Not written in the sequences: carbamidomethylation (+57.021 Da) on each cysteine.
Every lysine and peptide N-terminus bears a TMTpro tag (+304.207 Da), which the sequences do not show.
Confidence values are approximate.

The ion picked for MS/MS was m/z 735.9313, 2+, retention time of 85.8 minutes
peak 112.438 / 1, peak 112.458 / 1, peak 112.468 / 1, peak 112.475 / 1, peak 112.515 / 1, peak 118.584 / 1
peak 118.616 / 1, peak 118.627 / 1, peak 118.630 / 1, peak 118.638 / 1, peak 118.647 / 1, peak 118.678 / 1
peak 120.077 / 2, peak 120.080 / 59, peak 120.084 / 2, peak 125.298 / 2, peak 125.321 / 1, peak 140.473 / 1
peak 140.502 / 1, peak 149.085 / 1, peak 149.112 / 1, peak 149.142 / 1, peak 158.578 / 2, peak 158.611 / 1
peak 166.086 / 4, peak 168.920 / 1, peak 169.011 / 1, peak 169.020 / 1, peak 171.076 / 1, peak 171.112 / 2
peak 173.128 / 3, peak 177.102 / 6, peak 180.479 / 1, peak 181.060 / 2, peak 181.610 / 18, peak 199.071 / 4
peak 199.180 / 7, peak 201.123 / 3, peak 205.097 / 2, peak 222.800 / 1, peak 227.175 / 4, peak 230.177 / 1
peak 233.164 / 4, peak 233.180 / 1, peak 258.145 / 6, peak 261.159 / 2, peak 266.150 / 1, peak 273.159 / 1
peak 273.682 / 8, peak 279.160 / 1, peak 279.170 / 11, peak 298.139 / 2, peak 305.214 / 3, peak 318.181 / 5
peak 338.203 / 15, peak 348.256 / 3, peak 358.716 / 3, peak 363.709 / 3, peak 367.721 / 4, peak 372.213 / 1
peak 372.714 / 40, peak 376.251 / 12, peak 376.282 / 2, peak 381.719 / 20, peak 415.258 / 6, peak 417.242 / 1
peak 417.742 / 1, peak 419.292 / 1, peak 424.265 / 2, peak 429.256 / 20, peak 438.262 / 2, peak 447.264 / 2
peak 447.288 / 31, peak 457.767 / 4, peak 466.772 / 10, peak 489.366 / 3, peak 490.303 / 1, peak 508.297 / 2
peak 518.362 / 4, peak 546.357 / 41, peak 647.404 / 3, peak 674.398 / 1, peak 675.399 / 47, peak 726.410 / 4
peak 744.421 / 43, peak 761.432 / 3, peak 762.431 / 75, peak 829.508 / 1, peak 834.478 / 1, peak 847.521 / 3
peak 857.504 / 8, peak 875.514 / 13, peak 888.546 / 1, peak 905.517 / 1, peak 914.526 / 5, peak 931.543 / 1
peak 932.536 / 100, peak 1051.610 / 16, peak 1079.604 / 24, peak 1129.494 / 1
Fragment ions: 932.536: b(7), 762.431: b(5), 120.080: F immonium, 675.399: b(4), 744.421: b(5)-H2O, 546.357: b(3), 447.288: b(2), 1079.604: b(8), 1051.610: a(8), 875.514: b(6), 376.251: b(1), 279.170: y(2), 857.504: b(6)-H2O, 199.180: internal IL-CO, 258.145: internal SLG, 177.102: internal GF-CO, 914.526: b(7)-H2O, 318.181: internal LGF, 518.362: a(3), 166.086: y(1), 227.175: internal IL, 173.128: internal SL-CO, 847.521: a(6), 201.123: internal SL, 305.214: whole tag, 348.256: a(1), 647.404: a(4), 171.112: internal AV, 261.159: y(2)-H2O, 205.097: internal GF, 419.292: a(2)
Candidate: AAVESLGFILF
Reliability: 0.99
Mods: only the fixed ones | Formula: C65[13C]7H112N12[15N]2O18 | Monoisotopic mass: 1469.8455 Da | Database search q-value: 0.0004 | From protein: 26S proteasome non-ATPase regulatory subunit 1 (PSMD1, Q99460) | Protein positions: 617-627 | Organism: Homo sapiens | Measured neutral mass: 1469.848 Da | Specificity: one end was not made by the enzyme | Order not shown by the fragments: none

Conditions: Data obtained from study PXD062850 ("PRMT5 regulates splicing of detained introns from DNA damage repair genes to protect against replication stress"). Source species: Homo sapiens. Urea lysis, reduction and alkylation, chloroform-methanol precipitation, LysC/trypsin digestion, TMT labelling, basic pH reversed-phase fractionation (96 concatenated to 24, 12 analysed), LC-MS/MS on Orbitrap Eclipse. The sample: material: Merkel cell carcinoma cells. Digested with trypsin. Recorded with HCD fragmentation (instrument: Orbitrap Eclipse).